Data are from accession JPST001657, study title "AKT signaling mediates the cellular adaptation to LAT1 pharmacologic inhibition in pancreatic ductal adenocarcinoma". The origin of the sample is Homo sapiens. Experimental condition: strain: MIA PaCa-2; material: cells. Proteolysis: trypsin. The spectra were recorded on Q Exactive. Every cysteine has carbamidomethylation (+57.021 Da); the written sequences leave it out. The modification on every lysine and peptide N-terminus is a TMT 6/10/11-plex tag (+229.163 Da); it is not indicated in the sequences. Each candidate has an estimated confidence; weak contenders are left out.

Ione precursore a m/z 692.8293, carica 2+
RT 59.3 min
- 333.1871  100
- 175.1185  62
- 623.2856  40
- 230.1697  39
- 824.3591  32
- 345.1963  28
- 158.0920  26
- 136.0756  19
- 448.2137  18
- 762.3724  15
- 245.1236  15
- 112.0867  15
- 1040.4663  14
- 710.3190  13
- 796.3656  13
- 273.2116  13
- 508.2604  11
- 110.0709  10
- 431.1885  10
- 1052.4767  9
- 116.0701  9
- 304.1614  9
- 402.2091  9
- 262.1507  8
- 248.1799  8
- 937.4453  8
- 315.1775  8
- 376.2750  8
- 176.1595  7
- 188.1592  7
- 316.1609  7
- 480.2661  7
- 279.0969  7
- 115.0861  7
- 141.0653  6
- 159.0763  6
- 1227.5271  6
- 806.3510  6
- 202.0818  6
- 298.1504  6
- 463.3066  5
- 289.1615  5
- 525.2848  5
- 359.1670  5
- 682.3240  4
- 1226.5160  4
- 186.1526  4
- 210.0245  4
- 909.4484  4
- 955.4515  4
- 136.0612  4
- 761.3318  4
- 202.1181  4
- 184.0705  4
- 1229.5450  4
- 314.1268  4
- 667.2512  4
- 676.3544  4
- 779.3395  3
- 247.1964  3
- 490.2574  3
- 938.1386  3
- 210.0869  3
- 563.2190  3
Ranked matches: {"DYDSNLN(+0.98)ASR": "very strong"}
Calculated monoisotopic mass: 1383.6469 Da; Precursor mass error: -2.1 ppm; Explained intensity: 76%; Cleavages seen: 9 of 9; Organism: Homo sapiens; Stretches of unproven order: none
Fragment ions: 175.1185 -> y1 | 262.1507 -> y2 | 333.1871 -> y3 | 448.2137 -> y4 | 762.3724 -> y7 | 1040.4663 -> y9 | 345.1963 -> b1 | 508.2604 -> b2 | 623.2856 -> b3 | 710.3190 -> b4 | 824.3591 -> b5 | 937.4453 -> b6 | 1052.4767 -> b7 | 158.0920 -> y1-NH3 | 245.1236 -> y2-NH3 | 315.1775 -> y3-H2O | 316.1609 -> y3-NH3 | 431.1885 -> y4-NH3 | 806.3510 -> b5-H2O | 480.2661 -> a2 | 682.3240 -> a4 | 796.3656 -> a5 | 909.4484 -> a6 | 141.0653 -> internal AS-H2O | 159.0763 -> internal AS | 184.0705 -> internal SN-H2O | 202.0818 -> internal SN | 279.0969 -> internal YD | 112.0867 -> imm(R-NH3) | 136.0756 -> imm(Y) | 230.1697 -> intact tag